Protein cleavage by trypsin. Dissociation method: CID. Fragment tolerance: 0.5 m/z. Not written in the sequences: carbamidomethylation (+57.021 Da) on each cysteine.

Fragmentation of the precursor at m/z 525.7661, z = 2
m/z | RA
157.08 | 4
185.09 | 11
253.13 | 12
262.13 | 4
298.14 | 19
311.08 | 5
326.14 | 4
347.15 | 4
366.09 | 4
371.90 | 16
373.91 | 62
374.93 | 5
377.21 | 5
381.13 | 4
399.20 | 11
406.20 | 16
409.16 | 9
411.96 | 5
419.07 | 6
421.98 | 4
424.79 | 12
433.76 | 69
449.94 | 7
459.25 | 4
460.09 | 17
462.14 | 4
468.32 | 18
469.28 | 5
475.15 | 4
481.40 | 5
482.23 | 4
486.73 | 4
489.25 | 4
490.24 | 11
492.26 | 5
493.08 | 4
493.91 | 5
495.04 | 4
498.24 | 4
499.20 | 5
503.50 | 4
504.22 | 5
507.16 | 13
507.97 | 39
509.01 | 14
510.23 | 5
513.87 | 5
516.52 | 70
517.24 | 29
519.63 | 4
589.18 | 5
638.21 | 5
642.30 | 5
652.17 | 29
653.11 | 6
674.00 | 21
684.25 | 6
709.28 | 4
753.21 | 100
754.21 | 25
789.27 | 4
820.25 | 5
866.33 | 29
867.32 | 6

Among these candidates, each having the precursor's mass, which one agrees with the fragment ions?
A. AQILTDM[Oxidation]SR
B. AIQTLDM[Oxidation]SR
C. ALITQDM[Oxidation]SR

The answer is C. The b and y ion matches total 5 for A, 8 for B and 14 for C.

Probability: 99%
Peak annotations:
185.09: b2
262.13: y2
298.14: b3
381.13: b4-18
399.20: b4
409.16: y3
424.79: y7-18^2
433.76: y7^2
490.24: y8^2
507.16: y4-17
516.52: parent-18^2
642.30: b6
652.17: y5
653.11: y5+i
753.21: y6
754.21: y6+i
789.27: b7
866.33: y7
867.32: y7+i